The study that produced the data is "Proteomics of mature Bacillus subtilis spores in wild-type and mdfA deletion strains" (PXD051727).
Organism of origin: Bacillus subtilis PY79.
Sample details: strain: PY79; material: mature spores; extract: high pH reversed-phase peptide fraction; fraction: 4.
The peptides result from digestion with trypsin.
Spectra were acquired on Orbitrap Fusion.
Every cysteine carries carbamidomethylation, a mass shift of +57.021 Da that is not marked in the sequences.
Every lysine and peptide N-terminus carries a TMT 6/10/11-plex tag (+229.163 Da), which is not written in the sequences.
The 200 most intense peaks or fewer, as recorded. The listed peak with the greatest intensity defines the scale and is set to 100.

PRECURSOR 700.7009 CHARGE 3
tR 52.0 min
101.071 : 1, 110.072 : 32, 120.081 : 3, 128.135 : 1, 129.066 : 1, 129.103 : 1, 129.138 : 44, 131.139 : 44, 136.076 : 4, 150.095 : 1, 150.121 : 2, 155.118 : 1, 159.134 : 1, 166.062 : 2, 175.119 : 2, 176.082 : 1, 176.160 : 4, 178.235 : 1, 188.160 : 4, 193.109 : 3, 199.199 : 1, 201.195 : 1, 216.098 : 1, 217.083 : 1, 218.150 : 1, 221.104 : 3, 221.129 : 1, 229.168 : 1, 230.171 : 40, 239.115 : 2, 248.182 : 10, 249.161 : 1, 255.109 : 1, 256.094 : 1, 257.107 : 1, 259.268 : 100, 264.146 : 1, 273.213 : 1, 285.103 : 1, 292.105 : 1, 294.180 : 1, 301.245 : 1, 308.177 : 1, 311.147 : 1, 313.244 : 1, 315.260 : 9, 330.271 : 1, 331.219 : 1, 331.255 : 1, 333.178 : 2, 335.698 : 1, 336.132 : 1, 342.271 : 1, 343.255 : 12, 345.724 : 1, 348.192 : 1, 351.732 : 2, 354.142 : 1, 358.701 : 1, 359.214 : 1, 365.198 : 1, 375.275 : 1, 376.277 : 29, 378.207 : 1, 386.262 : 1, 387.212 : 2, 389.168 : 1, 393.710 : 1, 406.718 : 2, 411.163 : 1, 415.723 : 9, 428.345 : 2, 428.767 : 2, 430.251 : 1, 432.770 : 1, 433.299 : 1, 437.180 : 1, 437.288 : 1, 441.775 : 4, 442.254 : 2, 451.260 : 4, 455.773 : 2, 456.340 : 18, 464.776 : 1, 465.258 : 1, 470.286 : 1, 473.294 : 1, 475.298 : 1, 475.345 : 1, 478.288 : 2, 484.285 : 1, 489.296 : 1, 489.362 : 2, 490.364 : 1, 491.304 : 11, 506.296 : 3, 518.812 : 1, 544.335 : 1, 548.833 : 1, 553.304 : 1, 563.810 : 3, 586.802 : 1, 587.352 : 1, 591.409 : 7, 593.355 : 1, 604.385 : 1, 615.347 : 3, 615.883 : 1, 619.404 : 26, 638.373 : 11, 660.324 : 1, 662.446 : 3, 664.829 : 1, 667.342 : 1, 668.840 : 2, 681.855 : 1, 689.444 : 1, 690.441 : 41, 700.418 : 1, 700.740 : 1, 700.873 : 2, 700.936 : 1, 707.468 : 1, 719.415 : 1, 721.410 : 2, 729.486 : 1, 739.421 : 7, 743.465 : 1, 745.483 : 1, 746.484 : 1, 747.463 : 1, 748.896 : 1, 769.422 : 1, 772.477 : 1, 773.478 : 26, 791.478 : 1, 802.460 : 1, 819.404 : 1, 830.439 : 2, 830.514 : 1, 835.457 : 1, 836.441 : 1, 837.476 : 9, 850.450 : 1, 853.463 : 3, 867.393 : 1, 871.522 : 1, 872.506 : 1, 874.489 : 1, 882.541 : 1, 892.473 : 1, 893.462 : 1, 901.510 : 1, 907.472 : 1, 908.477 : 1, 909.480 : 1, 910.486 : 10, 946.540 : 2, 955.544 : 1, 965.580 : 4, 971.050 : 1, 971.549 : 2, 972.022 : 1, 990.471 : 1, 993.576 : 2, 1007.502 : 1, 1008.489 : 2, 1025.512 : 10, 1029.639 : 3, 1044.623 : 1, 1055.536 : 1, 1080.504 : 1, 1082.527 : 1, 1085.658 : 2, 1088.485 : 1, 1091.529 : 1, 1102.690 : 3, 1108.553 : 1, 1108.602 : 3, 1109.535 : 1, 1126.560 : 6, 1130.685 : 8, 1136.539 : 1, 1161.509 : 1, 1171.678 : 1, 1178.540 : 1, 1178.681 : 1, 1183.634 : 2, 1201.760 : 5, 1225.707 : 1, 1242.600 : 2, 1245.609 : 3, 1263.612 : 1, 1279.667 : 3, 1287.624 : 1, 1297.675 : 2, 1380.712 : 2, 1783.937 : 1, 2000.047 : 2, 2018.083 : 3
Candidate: ILYAM[Oxidation]HTDGNTFDK (confidence 99%)
Formula: C88[13C]8H148N20[15N]2O28S | Mass error: +2.2 ppm | Backbone bonds with an ion: 13 of 13 | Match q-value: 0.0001 | Protein's organism: Bacillus subtilis | Observed mass: 2099.081 Da | Order not fixed by the main ion series: none
Annotation:
376.277	y1 +K
491.304	y2 +D
638.373	y3 +F
739.421	y4 +T
853.463	y5 +N
910.486	y6 +G
1025.512	y7 +D
1126.560	y8 +T
1263.612	y9 +H
343.255	b1 +I
456.340	b2 +L
619.404	b3 +Y
690.441	b4 +A
837.476	b5 +M[Oxidation]
473.294	y2-H2O
721.410	y4-H2O
835.457	y5-H2O
836.441	y5-NH3
892.473	y6-H2O
893.462	y6-NH3
1007.502	y7-H2O
1008.489	y7-NH3
1108.553	y8-H2O
1109.535	y8-NH3
1245.609	y9-H2O
773.478	b5-CH4SO
586.802	b8-H2O^2
1183.634	b9-CH4SO
1297.675	b10-CH4SO
315.260	a1
428.345	a2
591.409	a3
662.446	a4
216.098	internal-NT
217.083	internal-TD
221.104	internal-HT-H2O
239.115	internal-HT
257.107	internal-M[Oxidation]H-CO
285.103	internal-M[Oxidation]H
336.132	internal-HTD-H2O
348.192	internal-LYA
354.142	internal-HTD
411.163	internal-HTDG
110.072	imm(H)
120.081	imm(F)
136.076	imm(Y)
230.171	cleaved tag
128.135	reporter
129.138	reporter
131.139	reporter